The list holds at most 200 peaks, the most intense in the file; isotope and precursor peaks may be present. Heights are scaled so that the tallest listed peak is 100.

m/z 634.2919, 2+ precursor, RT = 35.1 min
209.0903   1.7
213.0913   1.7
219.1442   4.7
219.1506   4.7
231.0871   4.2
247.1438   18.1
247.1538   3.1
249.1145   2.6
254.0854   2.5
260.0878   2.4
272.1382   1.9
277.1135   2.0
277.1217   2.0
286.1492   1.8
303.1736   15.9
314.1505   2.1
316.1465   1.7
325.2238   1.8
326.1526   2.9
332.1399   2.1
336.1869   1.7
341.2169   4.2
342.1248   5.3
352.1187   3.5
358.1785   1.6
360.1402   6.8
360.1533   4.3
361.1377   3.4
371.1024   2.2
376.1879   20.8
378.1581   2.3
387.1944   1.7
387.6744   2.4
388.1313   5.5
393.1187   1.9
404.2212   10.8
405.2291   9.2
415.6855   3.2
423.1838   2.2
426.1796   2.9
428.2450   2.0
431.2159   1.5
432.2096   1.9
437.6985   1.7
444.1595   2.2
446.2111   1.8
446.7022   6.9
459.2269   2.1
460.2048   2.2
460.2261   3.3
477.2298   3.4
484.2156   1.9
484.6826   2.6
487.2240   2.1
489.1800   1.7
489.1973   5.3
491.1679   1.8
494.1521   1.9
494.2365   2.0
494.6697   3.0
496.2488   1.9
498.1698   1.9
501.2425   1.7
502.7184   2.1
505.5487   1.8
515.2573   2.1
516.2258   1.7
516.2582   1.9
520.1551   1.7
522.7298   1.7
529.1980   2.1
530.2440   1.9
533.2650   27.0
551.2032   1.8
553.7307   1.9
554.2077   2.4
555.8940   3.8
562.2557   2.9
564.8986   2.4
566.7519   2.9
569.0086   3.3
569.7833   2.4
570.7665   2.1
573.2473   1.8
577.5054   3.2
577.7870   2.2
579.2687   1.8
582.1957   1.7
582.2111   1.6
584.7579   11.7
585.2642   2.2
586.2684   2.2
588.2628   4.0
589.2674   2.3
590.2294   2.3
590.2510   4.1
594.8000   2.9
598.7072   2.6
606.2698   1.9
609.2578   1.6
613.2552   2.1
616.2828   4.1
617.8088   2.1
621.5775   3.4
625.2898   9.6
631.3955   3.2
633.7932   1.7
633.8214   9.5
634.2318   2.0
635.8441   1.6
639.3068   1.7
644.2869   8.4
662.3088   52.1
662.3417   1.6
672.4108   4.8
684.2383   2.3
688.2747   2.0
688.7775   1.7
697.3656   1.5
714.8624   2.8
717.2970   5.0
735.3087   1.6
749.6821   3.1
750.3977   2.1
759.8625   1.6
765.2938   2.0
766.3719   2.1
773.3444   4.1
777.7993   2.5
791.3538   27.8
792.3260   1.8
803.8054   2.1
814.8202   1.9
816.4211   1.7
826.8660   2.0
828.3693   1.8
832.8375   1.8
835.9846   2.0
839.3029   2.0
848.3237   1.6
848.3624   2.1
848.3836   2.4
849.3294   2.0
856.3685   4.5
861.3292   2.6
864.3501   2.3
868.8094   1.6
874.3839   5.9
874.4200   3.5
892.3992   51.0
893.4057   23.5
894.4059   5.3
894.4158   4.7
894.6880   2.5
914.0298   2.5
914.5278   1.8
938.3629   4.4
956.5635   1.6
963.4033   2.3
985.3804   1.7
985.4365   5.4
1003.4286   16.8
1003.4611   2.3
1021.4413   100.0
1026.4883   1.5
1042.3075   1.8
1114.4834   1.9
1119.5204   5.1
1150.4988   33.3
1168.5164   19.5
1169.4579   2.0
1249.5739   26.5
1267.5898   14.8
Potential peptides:
- VFETEEETGAR [high]
Monoisotopic mass: 1266.5728 Da
Explained intensity: 59%
Bond coverage: 8 of 10
Measured neutral mass: 1266.569 Da
Specificity: one end was not made by the enzyme
Residues whose order the peaks leave open: G9-R11
Peak identities:
- 219.1506: a2+
- 247.1438: b2+
- 286.1492: y3-NH3+
- 303.1736: y3+
- 358.1785: b3-H2O+
- 360.1402: internal ETE
- 376.1879: b3+
- 387.1944: y4-NH3+
- 387.6744: y7-NH3++
- 388.1313: internal EEE
- 404.2212: y4+
- 437.6985: y8-H2O++
- 446.7022: y8++
- 459.2269: b4-H2O+
- 477.2298: b4+
- 489.1800: internal ETEE
- 502.7184: y9-NH3++
- 515.2573: y5-H2O+
- 533.2650: y5+
- 584.7579: y10++
- 585.2642: y10++ isotope
- 588.2628: b5-H2O+
- 589.2674: b5-H2O+ isotope
- 606.2698: b5+
- 625.2898: precursor-H2O++
- 644.2869: y6-H2O+
- 662.3088: y6+
- 717.2970: b6-H2O+
- 735.3087: b6+
- 773.3444: y7-H2O+
- 791.3538: y7+
- 864.3501: b7+
- 874.3839: y8-H2O+
- 892.3992: y8+
- 893.4057: y8+ isotope
- 894.4059: y8+ 2nd isotope
- 894.4158: y8+ 2nd isotope
- 1003.4286: y9-H2O+
- 1021.4413: y9+
- 1150.4988: y10-H2O+
- 1168.5164: y10+

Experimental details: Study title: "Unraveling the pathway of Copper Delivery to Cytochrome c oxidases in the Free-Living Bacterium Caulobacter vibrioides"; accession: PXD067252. Sampled organism(s): Caulobacter vibrioides NA1000. Sample details: strain: NA1000; material: whole cells. The digesting enzyme was trypsin. The data come from timsTOF Pro.